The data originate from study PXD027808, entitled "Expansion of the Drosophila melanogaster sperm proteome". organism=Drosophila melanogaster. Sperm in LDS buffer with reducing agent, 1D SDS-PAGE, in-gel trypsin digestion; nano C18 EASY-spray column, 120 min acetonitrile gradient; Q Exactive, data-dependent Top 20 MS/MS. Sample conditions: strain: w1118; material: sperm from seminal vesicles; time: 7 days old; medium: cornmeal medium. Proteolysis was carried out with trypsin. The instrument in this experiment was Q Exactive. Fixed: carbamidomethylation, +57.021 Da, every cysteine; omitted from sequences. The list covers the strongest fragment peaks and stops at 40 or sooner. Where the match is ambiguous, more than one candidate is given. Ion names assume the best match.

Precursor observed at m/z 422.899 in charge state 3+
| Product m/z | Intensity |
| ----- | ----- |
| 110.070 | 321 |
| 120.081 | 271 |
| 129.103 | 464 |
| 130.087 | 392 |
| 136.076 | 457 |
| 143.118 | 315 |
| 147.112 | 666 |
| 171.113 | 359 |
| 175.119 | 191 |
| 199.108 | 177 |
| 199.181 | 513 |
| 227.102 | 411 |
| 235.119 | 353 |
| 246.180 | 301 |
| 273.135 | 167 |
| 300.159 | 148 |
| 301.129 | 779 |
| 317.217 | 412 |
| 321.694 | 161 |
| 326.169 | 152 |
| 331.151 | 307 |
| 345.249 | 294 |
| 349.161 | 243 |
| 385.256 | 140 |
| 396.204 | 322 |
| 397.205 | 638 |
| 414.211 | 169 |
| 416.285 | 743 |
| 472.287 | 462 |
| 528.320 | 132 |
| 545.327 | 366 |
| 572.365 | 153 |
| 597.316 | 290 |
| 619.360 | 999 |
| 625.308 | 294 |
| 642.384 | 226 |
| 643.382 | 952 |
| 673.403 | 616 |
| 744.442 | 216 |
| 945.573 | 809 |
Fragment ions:
imm. H	110.07
y1-H2O	129.10
y1-NH3	130.09
imm. Y	136.08
y1	147.11
y2	246.18
y3	317.22
y6++	321.69
int(PEV)	326.17
b3-H2O	331.15
b3	349.16
int(PEVA)	397.21
int(HYL)	414.21
y4	416.29
y5	545.33
a5	597.32
b5	625.31
y6	642.38
Top hit: NPHYLPEVAVK
Reliability: 0.99
Molecular formula: C59H91N15O16 | Monoisotopic mass: 1265.6768 Da | Bonds covered: 7 of 10 | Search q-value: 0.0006 | Protein: Dynein axonemal heavy chain 7 (Dhc36C, A0A6H2EJG3) | Location: 3074-3084 | Protein's organism: Drosophila melanogaster